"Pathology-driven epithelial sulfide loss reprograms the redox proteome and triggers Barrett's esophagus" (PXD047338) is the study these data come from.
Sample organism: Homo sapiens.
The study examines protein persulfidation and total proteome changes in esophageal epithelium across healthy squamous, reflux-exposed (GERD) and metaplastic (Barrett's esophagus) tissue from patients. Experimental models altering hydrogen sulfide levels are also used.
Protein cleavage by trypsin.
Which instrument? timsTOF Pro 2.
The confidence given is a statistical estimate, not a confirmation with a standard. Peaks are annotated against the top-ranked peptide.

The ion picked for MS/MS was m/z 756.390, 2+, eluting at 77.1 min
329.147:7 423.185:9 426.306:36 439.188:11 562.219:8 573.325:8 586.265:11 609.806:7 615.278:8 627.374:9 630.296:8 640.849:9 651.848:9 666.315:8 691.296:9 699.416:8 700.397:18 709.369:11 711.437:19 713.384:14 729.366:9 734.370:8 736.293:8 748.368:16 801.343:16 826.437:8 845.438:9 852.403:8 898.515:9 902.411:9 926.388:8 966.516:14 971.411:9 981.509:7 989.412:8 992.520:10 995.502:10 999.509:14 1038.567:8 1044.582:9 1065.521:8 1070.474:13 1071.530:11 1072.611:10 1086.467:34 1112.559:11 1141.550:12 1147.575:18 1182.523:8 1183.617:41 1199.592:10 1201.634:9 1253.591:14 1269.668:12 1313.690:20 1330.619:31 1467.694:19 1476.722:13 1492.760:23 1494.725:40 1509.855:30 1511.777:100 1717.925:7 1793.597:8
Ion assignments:
329.147 y2
426.306 b4
615.278 y5
711.437 b7
801.343 y7
971.411 y9-H2O
989.412 y9
1086.467 y10
1182.523 y11-NH3
1183.617 b12
1313.690 b13-NH3
Peptide candidates:
1. ALKLPSTGEGTQFY (prob. 0.75)
2. other (prob. 0.25)